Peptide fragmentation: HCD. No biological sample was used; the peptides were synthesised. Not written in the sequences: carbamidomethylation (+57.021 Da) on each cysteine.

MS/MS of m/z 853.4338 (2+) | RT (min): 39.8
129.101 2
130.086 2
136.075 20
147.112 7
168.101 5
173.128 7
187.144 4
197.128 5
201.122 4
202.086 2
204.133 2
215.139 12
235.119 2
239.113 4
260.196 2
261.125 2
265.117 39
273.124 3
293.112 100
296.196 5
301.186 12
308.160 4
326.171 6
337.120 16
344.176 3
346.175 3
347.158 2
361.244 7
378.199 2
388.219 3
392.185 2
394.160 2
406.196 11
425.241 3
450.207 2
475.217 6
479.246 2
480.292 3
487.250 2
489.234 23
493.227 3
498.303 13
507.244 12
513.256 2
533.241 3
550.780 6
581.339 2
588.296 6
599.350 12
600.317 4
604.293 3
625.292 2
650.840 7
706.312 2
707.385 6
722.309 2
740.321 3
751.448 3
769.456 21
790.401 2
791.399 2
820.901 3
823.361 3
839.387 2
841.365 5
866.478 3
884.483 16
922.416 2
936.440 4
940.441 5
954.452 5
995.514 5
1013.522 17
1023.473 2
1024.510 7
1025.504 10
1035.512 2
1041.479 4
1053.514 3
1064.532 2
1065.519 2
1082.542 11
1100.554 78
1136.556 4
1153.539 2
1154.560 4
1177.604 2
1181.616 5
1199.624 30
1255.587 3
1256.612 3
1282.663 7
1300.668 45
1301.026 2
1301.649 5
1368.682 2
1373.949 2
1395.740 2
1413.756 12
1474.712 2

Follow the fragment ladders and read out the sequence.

The precursor sits at m/z 853.4338 with charge 2+, so the neutral mass is 1704.853 Da.

Starting from water plus a proton (19.018), the y series reads from the C-terminus:
y1 147.112: +128.094 = K
y2 260.196: +113.084 = L/I
y3 361.244: +101.048 = T
y4 498.303: +137.059 = H
y5 599.350: +101.047 = T
y7 769.456: +170.106 = a gap (could be A + V, or G + L/I, in either order)
y8 884.483: +115.027 = D
y9 1013.522: +129.039 = E
y10 1100.554: +87.032 = S
y11 1199.624: +99.070 = V
y12 1300.668: +101.044 = T
y13 1413.756: +113.088 = L/I
MH+ - last y ion: 292.10 = a gap (could be E + Y, in either order)

b series | from N-terminus | start H+ (1.007):
b2 293.112: +292.105 = a gap (could be E + Y, in either order)
b3 406.196: +113.084 = L/I
b4 507.244: +101.048 = T

Result: <292.105>LTVSED<170.106>THTLK, incomplete where a mass is shown. Any L could be I.

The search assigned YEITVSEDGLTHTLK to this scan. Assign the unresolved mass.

292.105: YE, 292.106 by calculation
170.106: GL, 170.106 by calculation
Its calculated mass is 1704.857 Da, and the precursor gives 1704.853.

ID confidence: near certain
Peak annotations: 129.101 [y1-H2O], 130.086 [y1-NH3], 136.075 [imm Y], 147.112 [y1], 173.128 [int. TV-CO], 187.144 [int. IT-CO], 197.128 [int. IT-H2O], 201.122 [int. TV], 215.139 [int. IT], 239.113 [int. TH], 260.196 [y2], 265.117 [a2], 293.112 [b2], 361.244 [y3], 378.199 [a3], 406.196 [b3], 479.246 [a4], 480.292 [y4-H2O], 489.234 [b4-H2O], 498.303 [y4], 507.244 [b4], 550.780 [y10++], 581.339 [y5-H2O], 588.296 [b5-H2O], 599.350 [y5], 600.317 [y11++], 650.840 [y12++], 707.385 [y13++], 751.448 [y7-H2O], 769.456 [y7], 866.478 [y8-H2O], 884.483 [y8], 995.514 [y9-H2O], 1013.522 [y9], 1082.542 [y10-H2O], 1100.554 [y10], 1181.616 [y11-H2O], 1199.624 [y11], 1282.663 [y12-H2O], 1300.668 [y12], 1395.740 [y13-H2O], 1413.756 [y13]